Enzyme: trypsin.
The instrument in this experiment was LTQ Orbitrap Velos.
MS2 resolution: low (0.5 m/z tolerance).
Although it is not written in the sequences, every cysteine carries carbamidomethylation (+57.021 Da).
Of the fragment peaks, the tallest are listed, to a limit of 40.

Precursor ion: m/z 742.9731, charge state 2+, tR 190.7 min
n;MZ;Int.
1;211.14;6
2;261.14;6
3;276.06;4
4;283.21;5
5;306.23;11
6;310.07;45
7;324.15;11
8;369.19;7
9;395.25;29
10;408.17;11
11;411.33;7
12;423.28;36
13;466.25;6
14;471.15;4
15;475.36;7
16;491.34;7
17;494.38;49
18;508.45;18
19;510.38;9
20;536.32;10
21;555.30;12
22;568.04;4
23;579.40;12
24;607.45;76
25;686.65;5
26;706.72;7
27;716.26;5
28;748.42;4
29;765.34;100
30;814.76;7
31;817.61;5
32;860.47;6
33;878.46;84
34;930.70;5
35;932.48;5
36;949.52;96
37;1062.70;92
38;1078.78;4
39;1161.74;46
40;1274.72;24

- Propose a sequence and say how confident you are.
  IPIVLALPIFFNK - firm

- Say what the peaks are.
  b2 (211.14); y2 (261.14); b3-H2O (306.23); b3 (324.15); a4 (395.25); y3 (408.17); b4 (423.28); y8++ (475.36); a5 (508.45); b5 (536.32); y4 (555.30); a6 (579.40); b6 (607.45); y12++ (686.65); y6-NH3 (748.42); y6 (765.34); b8 (817.61); y7-H2O (860.47); y7 (878.46); b9 (930.70); y8-NH3 (932.48); y8 (949.52); y9 (1062.70); y10 (1161.74); y11 (1274.72)

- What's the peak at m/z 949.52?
  The peak at m/z 949.52 comes from y8, that is, the last 8 residues (ALPIFFNK), charge 1+.

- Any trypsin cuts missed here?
  No.

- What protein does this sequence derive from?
  Uncharacterized protein (CGC20_37440, A0A504Y2D7), residues 350 to 362 (not unique: other genes encoding it, 1).